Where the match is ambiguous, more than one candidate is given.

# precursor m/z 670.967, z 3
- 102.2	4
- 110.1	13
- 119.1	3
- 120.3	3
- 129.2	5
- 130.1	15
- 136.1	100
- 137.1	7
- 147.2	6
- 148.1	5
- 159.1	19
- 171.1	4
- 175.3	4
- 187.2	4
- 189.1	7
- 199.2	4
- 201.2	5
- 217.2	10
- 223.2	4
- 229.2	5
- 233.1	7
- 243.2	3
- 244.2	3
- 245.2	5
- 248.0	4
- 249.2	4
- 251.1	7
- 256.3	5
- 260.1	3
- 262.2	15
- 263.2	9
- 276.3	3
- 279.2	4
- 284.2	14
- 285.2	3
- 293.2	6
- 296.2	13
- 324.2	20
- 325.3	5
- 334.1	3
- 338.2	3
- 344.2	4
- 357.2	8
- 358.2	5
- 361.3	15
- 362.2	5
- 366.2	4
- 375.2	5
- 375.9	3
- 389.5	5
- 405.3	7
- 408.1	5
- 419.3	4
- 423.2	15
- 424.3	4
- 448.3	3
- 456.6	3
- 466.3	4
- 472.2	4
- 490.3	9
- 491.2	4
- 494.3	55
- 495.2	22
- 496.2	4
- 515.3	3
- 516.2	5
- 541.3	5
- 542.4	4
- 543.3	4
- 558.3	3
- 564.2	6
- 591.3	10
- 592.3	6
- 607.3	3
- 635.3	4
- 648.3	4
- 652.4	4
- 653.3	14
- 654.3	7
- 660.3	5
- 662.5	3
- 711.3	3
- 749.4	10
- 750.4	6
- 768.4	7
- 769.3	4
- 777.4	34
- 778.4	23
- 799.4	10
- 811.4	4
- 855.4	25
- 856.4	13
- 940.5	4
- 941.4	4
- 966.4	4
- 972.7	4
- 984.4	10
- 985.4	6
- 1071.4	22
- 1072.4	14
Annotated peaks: 147.2 [y1], 262.2 [y2], 361.3 [y3], 490.3 [y4], 653.3 [y5], 768.4 [y6], 855.4 [y7], 984.4 [y8], 1071.4 [y9], 324.2 [b2], 423.2 [b3], 494.3 [b4], 591.3 [b5], 777.4 [b6], 940.5 [b7], 130.1 [y1-17], 344.2 [y3-17], 472.2 [y4-18], 635.3 [y5-18], 405.3 [b3-18], 749.4 [a6], 296.2 [b5(2+) or a2], 110.1 [imm(H)], 136.1 [imm(Y)], 159.1 [imm(W)], 362.2 [y3 iso1], 424.3 [b3 iso1], 491.2 [y4 iso1], 495.2 [b4 iso1], 654.3 [y5 iso1], 769.3 [y6 iso1], 856.4 [y7 iso1], 985.4 [y8 iso1], 1072.4 [y9 iso1]
Potential peptides:
1. HWVAPWYSESDYEVDK: 99%
Elemental formula: C94H123N21O29
Theoretical neutral mass: 2009.8796 Da
Intensity explained: 61%
Cleavages seen: 14 of 15
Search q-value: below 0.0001
From protein: Putative major capsid protein (SPN3US_0075, G5DEG8)
Neutral mass: 2009.879 Da
Order not fixed by the main ion series: H1-W2

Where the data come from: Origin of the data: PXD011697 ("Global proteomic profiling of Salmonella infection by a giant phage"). Taxon: Salmonella phage SPN3US. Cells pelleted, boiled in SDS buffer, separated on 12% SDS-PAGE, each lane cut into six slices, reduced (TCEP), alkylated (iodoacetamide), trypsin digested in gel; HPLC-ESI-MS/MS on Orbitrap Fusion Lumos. Sample conditions: material: cells; medium: M9CA medium with glucose. Peptides were produced with trypsin as the protease. The measurements were made on Orbitrap Fusion Lumos. The fragment scans are low resolution (about ±0.5 m/z).